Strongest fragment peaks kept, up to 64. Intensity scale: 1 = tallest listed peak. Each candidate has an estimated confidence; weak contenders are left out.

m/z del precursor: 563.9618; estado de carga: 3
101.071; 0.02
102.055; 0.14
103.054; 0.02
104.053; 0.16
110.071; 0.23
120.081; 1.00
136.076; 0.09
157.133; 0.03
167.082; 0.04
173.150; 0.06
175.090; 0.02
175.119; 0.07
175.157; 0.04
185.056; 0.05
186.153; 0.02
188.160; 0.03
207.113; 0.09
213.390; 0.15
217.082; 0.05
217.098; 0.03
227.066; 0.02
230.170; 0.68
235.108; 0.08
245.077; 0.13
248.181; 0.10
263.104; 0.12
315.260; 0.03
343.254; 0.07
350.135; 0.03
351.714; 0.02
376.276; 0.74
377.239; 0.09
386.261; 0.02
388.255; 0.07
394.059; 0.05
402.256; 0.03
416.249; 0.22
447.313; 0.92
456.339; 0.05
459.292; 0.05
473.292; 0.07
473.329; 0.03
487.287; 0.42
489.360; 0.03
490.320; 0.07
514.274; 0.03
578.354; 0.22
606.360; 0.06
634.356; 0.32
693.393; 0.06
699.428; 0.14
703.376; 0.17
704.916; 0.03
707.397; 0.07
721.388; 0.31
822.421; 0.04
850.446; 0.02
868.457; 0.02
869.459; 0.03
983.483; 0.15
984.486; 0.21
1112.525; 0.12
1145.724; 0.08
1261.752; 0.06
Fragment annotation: 376.276 = y1 +K[TMT6plex]; 447.313 = y2 +A; 578.354 = y3 +M; 707.397 = y4 +E; 822.421 = y5 +D; 416.249 = b1 +[TMT6plex]-W; 487.287 = b2 +A; 634.356 = b3 +F; 721.388 = b4 +S; 868.457 = b5 +F; 983.483 = b6 +D; 1112.525 = b7 +E; 703.376 = b4-H2O; 850.446 = b5-H2O; 388.255 = a1; 459.292 = a2; 606.360 = a3; 693.393 = a4; 207.113 = int. FS-CO; 217.082 = int. DE-CO; 217.098 = int. FS-H2O; 227.066 = int. DE-H2O; 235.108 = int. FS; 245.077 = int. DE; 263.104 = int. FD; 350.135 = int. SFD; 102.055 = imm. E; 104.053 = imm. M; 120.081 = imm. F; 230.170 = tag ion
Interpretation: [TMT6plex]-WAFSFDEMAK[TMT6plex]
How sure: confident
Modifications: a TMT 6/10/11-plex tag on the N-terminus and a TMT 6/10/11-plex tag on K10; Elemental formula: C74[13C]8H118N14[15N]2O20S; Monoisotopic mass: 1688.8638 Da; Precursor error: -0.1 ppm; Bond coverage: 9 of 9; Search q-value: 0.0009; Precursor neutral mass: 1688.864 Da; Cleavage: one end was not made by the enzyme; Residues whose order the peaks leave open: none

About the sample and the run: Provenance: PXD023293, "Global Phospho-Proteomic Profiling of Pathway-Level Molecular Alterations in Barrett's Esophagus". The sample material stems from Homo sapiens. Sample details: material: esophageal biopsy; multiplexed: Barrett's esophagus, paired adjacent normal and non-Barrett's control biopsies. Proteins were cut into peptides with trypsin. The peptides were measured on Q Exactive HF-X. Fragment peaks have been charge-reduced to 1+ wherever their charge could be determined.